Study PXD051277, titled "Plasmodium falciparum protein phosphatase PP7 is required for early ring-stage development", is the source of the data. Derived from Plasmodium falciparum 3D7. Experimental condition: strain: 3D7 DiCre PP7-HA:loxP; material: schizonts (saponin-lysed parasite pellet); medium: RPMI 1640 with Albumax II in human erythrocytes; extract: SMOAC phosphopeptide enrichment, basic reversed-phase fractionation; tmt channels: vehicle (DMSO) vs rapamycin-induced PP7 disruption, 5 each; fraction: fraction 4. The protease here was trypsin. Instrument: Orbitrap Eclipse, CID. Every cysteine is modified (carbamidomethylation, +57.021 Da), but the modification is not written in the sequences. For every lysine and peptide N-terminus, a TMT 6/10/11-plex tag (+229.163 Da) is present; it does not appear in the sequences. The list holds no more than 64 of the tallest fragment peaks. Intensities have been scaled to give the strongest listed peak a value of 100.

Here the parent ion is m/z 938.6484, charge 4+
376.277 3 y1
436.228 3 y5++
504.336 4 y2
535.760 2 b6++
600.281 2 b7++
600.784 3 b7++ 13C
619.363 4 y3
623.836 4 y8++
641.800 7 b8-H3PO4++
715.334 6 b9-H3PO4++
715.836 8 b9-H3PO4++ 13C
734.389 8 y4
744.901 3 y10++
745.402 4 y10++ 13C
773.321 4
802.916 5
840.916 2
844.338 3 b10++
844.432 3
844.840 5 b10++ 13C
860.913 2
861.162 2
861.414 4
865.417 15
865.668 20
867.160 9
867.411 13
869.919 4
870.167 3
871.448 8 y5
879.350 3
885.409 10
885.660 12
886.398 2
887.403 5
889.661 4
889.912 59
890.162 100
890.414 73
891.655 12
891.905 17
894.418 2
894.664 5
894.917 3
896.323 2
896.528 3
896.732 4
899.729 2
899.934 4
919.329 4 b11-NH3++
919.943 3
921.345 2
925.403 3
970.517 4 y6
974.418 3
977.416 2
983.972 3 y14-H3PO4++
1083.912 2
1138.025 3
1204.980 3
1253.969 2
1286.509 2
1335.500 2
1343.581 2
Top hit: YNYERDET(+79.97)FCS(+79.97)LT(+79.97)DLEYIVHDDQK
Confidence: 85%
Also possible: none of these - 15%
Modified residues: phosphorylation on T8, phosphorylation on S11 and phosphorylation on T13
Formula: C149[13C]8H236N35[15N]2O61P3S
Cleavages seen: 11 of 23
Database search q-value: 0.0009
Source protein: Uncharacterized protein (PF3D7_1217500, Q8I5N3)
Position in protein: 99-122
Organism: Plasmodium falciparum
Measured neutral mass: 3750.564 Da